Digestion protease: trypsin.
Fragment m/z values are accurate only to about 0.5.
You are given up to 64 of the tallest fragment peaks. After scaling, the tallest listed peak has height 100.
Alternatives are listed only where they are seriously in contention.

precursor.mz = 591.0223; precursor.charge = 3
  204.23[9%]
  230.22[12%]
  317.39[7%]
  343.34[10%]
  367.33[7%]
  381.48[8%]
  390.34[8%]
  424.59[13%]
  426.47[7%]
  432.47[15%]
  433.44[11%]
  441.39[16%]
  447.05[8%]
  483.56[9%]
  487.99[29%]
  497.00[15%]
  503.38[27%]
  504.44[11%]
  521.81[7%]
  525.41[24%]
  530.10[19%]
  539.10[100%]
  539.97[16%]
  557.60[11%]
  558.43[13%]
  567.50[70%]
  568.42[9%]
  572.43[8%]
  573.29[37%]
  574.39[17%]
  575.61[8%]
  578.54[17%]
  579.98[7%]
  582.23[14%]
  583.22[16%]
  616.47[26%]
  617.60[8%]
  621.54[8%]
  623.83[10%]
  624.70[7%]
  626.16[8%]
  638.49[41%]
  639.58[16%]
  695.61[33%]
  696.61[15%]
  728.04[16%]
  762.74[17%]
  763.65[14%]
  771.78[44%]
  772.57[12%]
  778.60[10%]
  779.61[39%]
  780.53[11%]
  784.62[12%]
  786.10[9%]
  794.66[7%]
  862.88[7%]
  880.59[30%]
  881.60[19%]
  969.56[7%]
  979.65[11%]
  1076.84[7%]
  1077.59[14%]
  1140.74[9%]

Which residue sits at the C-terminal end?
Lysine, written K.

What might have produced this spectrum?
TKPVVIGPVTYLWLGK - 99%

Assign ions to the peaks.
204.23,y2
317.39,y3
503.38,y4
616.47,y5
779.61,y6
390.34,y6++
880.59,y7
979.65,y8
1076.84,y9
539.10,y9++
567.50,y10++
623.83,y11++
771.78,y14++
230.22,b2
426.47,b4
525.41,b5
638.49,b6
695.61,b7
497.00,b10++
578.54,b11++
728.04,b13++
784.62,b14++
558.43,y10-H2O++
487.99,b10-H2O++
626.16,b12-H2O++
504.44,y4 13C
617.60,y5 13C
639.58,b6 13C
696.61,b7 13C
780.53,y6 13C
881.60,y7 13C

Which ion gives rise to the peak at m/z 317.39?
The peak at m/z 317.39 comes from y3, that is, the last 3 residues (LGK), charge 1+.

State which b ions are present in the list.
b2, b4, b5, b6, b7, b10, b11, b13 and b14.

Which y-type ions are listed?
y2, y3, y4, y5, y6, y7, y8, y9, y10, y11 and y14.